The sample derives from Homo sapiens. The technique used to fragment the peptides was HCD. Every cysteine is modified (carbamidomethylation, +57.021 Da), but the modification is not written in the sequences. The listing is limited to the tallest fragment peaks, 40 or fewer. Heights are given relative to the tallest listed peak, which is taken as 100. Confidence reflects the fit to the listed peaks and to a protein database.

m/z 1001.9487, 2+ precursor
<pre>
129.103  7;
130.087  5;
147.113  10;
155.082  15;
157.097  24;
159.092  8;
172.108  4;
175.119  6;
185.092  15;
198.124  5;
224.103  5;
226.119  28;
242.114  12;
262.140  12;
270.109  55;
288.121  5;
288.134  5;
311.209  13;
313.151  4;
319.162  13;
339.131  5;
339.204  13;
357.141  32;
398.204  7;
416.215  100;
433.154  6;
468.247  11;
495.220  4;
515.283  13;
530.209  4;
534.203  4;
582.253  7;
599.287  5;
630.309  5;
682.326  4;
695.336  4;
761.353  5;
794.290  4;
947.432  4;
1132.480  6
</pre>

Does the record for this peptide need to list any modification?
No reportable modification.

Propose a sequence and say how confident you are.
SPGDPGAIEMTWMDVPGDK - very high, 99%

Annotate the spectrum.
- y1-H2O, 129.103
- y1-NH3, 130.087
- y1, 147.113
- PG internal, 155.082
- a2, 157.097
- imm(W), 159.092
- b2, 185.092
- b3-H2O, 224.103
- PGA internal, 226.119
- b3, 242.114
- y2, 262.140
- PGD internal, 270.109
- TW internal, 288.134
- y3, 319.162
- b4-H2O, 339.131
- PGAI internal, 339.204
- b4, 357.141
- y4-H2O, 398.204
- y4, 416.215
- WMD internal, 433.154
- PGAIE internal, 468.247
- PGDPGA internal, 495.220
- y5, 515.283
- TWMD internal, 534.203
- b7, 582.253
- PGAIEM internal, 599.287
- y6, 630.309
- b8, 695.336
- y7, 761.353
- y8, 947.432

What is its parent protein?
Vacuolar protein sorting-associated protein 4B (VPS4B, O75351), residues 385 to 403.

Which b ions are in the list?
b2, b3, b4, b7 and b8.

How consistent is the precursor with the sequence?
The error is +0.8 ppm relative to the theoretical m/z of 1001.9479.

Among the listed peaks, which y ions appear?
y1, y2, y3, y4, y5, y6, y7 and y8.